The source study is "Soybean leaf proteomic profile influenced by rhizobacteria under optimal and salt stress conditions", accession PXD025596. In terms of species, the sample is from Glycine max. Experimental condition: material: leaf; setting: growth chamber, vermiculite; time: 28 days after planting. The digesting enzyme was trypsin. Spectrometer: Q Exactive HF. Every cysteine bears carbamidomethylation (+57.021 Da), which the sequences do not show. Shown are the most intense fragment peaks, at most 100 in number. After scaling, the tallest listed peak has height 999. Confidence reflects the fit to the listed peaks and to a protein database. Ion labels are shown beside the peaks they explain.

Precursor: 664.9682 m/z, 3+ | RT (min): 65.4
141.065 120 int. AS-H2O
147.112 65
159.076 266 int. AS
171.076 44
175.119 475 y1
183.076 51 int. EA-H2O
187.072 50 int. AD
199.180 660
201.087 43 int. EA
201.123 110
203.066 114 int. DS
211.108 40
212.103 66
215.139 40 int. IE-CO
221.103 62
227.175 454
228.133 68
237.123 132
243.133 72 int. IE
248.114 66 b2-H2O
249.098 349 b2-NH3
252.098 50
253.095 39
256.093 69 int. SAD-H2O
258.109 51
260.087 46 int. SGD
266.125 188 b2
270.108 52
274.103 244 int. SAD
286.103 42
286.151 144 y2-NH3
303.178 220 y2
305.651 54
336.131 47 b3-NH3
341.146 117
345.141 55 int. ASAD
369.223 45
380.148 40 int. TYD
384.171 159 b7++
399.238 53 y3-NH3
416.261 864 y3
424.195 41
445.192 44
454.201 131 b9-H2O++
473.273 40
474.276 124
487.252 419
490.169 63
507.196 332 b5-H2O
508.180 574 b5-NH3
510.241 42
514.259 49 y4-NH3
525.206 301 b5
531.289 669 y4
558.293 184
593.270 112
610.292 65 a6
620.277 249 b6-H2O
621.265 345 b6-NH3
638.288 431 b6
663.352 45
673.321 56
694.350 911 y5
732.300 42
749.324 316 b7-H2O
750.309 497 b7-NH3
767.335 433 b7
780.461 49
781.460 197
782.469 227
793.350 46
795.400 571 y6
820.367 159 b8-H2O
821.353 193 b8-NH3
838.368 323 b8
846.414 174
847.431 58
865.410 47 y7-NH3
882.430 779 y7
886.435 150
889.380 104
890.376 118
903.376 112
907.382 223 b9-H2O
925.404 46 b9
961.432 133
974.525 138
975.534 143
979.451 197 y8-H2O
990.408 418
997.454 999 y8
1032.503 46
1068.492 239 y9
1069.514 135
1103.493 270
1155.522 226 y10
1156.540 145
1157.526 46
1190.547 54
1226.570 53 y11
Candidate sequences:
- QHSGDIEASADSTYDLQR | 99%
Modifications: none
Elemental formula: C81H125N25O34
Theoretical neutral mass: 1991.8821 Da
Bonds covered: 14 of 17
Organism: Glycine max
Measured neutral mass: 1991.883 Da
Stretches of unproven order: Q1-H2, S3-D5